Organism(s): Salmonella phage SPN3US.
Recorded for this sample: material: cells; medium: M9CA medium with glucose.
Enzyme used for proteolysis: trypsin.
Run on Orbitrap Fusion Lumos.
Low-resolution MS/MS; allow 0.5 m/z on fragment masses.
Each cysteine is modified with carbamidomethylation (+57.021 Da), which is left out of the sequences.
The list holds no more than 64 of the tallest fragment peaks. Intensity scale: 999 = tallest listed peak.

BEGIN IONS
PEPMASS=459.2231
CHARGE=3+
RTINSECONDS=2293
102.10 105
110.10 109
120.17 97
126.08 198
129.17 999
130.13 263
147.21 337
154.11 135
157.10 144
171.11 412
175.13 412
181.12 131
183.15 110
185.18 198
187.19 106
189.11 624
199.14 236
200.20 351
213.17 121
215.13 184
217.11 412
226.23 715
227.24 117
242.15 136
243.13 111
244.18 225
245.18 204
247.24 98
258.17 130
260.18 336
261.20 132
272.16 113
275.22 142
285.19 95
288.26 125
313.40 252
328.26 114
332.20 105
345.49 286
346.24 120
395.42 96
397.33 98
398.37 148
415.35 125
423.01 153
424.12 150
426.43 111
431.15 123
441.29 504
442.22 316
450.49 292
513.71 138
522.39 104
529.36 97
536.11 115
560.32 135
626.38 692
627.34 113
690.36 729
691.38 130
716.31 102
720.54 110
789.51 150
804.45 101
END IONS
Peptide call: ALPQFEDGEGGQK (confidence 0.75)
Precursor neutral mass: 1374.647 Da
Annotation: y1 at 147.21; y2 at 275.22; y3 at 332.20; y6 2+ at 288.26; y7 at 690.36; b2 at 185.18; y1-H2O at 129.17; y2-NH3 at 258.17; a2 at 157.10; imm F at 120.17; y7 iso1 at 691.38